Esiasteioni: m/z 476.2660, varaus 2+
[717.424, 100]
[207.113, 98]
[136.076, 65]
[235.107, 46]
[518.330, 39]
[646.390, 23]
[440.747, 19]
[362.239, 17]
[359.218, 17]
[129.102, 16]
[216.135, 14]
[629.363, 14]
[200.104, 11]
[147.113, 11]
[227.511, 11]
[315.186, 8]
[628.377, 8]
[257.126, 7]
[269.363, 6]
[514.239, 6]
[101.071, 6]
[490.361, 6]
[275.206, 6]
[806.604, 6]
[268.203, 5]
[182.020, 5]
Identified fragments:
147.113  y1 +K
275.206  y2 +K
362.239  y3 +S
518.330  y5 +GV
646.390  y6 +Q
717.424  y7 +A
359.218  y7++
440.747  y8++ +Y
235.107  b2 +AY
129.102  y1-H2O
628.377  y6-H2O
629.363  y6-NH3
315.186  y6-NH3++
207.113  a2
200.104  internal AQ
216.135  internal SK
257.126  internal AQG
101.071  Imm-Q
136.076  Imm-Y
Candidate: AYAQGVSKK, 0.99
Error: -1.1 ppm
Cleavages seen: 7 of 8
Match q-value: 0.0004
Protein: Citrate synthase, mitochondrial (CIT1, P00890)
Protein positions: 196-204

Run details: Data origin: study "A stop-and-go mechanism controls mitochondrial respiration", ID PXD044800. Organism of origin: Saccharomyces cerevisiae. Experimental condition: material: mitochondria. Enzymatic digestion was performed using trypsin. Spectra from Orbitrap Exploris 480.